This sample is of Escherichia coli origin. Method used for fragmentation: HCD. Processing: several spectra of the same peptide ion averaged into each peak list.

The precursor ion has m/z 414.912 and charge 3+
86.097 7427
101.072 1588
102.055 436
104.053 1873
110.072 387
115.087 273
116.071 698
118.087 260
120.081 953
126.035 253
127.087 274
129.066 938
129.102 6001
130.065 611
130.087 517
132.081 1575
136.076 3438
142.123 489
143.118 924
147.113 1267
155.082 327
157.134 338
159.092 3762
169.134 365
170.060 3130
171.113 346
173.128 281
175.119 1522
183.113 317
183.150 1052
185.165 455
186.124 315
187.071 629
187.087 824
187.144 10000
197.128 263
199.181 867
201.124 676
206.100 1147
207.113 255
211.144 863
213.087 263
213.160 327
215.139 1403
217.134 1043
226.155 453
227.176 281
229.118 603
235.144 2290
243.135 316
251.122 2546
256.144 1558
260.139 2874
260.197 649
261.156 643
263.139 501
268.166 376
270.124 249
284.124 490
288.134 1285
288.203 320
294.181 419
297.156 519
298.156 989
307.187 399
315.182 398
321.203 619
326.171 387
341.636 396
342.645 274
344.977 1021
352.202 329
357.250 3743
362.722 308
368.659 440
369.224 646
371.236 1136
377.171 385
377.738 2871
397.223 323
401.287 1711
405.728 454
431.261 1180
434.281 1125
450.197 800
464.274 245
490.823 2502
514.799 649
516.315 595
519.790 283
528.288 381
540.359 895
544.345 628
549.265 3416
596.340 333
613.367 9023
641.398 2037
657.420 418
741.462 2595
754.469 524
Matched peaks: a2 (187.144), y5 (613.367), immonium L/I (86.097), immonium W (159.092), y6 (741.462), y3 (401.287), y1 (175.119), b2 (215.139), y6^2 (371.236), y8^2 (514.799), y4 (516.315), y5^2 (307.187), internal PDI (326.171), y5-17 (596.340), y2 (288.203), y6-17^2 (362.722), b2-18 (197.128), y7^2 (464.274)
ID: TLTWKPDIIR
Certainty: confident, 99%
Modified residues: none; Elemental formula: C58H95N15O15; Calculated mass: 1241.7132 Da; Explained intensity: 35%; Bonds covered: 8 of 9